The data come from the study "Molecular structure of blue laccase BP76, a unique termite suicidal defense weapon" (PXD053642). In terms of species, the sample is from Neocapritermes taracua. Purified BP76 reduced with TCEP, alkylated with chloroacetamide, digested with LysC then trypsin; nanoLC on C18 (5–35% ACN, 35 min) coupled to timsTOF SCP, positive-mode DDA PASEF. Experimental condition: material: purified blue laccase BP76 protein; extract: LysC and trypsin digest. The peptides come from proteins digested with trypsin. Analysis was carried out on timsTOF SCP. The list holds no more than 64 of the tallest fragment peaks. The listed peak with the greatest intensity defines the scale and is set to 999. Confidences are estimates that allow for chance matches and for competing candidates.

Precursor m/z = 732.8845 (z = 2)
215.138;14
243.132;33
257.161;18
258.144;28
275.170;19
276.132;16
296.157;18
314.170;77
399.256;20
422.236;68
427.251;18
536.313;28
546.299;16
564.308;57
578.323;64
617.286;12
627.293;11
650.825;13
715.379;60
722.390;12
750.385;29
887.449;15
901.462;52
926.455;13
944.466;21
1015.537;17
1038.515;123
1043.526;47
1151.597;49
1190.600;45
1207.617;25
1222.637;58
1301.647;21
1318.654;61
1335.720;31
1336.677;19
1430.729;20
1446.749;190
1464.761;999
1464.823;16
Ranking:
1) ELAIHWHGVFQK: 0.99
Mods: none | Formula: C70H101N19O16 | Monoisotopic mass: 1463.7674 Da | Share of listed intensity explained: 87% | Cleavages seen: 11 of 11 | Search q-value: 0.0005 | Protein: Laccase BP76 (A0A0S3AND7) | Location: 134-145
Marked peaks: a2 215.138; b2 243.132; y2-H2O 257.161; y2-NH3 258.144; y2 275.170; int(FQ) 276.132; b3-H2O 296.157; b3 314.170; a4 399.256; y3 422.236; b4 427.251; a5 536.313; b5-H2O 546.299; b5 564.308; y5 578.323; b11-H2O++ 650.825; y6 715.379; a6 722.390; b6 750.385; b7 887.449; y7 901.462; b8-H2O 926.455; b8 944.466; a9 1015.537; y8 1038.515; b9 1043.526; y9 1151.597; b10 1190.600; y10 1222.637; b11 1318.654; y11 1335.720; parent 1464.761